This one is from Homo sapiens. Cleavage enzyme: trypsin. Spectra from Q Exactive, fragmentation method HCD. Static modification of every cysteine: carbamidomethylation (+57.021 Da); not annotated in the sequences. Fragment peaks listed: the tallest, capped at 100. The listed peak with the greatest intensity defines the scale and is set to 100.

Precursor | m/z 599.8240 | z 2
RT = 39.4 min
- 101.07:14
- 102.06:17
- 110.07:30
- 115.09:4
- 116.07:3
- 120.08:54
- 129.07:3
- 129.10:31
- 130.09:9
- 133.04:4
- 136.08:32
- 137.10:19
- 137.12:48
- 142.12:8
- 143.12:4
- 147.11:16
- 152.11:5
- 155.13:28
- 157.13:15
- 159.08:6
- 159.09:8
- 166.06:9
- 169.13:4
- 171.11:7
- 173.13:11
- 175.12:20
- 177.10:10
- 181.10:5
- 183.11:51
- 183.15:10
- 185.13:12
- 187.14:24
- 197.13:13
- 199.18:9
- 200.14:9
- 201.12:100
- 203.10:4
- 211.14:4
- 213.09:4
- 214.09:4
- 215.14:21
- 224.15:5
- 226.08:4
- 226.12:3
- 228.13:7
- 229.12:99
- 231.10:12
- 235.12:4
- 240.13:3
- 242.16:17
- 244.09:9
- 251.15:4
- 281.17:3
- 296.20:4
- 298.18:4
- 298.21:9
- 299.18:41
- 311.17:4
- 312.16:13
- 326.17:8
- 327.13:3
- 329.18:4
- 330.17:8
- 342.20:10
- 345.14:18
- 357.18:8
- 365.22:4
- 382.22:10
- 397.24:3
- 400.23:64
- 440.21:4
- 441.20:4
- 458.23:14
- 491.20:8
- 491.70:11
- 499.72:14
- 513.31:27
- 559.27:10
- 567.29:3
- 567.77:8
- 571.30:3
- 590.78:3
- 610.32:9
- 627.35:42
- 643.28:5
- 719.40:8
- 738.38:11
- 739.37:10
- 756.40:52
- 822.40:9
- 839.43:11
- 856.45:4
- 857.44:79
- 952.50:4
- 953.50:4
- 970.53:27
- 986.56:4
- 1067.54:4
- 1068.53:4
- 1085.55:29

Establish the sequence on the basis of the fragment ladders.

The neutral mass of the precursor (m/z 599.8240, 2+) is 1197.633 Da.

Beginning at water plus a proton (19.018), read the y ions from the C-terminus:
y1 155.13: +136.11 = K(+8.01)
y2 242.16: +87.03 = S
y3 299.18: +57.02 = G
y4 400.23: +101.05 = T
y5 513.31: +113.08 = L/I
y6 627.35: +114.04 = N
y7 756.40: +129.05 = E
y8 857.44: +101.04 = T
y9 970.53: +113.09 = L/I
y10 1085.55: +115.02 = D
Between the last y ion and the whole peptide (MH+): 113.09 = L/I

b ions: N-terminus first, starting mass one proton (1.007):
b2 229.12: +228.11 = possibly D + L/I, or E + V, or M + P (order not shown)
b3 342.20: +113.08 = L/I

The matched sequence, LDLTENLTGSK[+8.0142], has a theoretical mass of 1197.633 Da. The ladders do not distinguish L from I.

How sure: high
Annotated peaks: {"102.06": "imm(E)", "137.12": "y1-H2O", "155.13": "y1", "159.08": "int TG", "187.14": "int LT-CO", "197.13": "int LT-H2O", "200.14": "int NL-CO", "201.12": "a2", "203.10": "int TE-CO", "213.09": "int TE-H2O", "215.14": "int LT", "224.15": "y2-H2O", "226.08": "int EN-H2O", "228.13": "int NL", "229.12": "b2", "231.10": "int TE", "242.16": "y2", "244.09": "int EN", "281.17": "y3-H2O", "299.18": "y3", "311.17": "int NLT-H2O", "312.16": "int DLT-H2O", "327.13": "int TEN-H2O", "329.18": "int NLT", "330.17": "int DLT", "342.20": "b3", "345.14": "int TEN", "357.18": "int ENL", "382.22": "y4-H2O", "400.23": "y4", "458.23": "int LTEN", "513.31": "y5", "610.32": "y6-NH3", "627.35": "y6", "738.38": "y7-H2O", "739.37": "y7-NH3", "756.40": "y7", "839.43": "y8-H2O", "857.44": "y8", "953.50": "y9-NH3", "970.53": "y9", "1067.54": "y10-H2O", "1068.53": "y10-NH3", "1085.55": "y10"}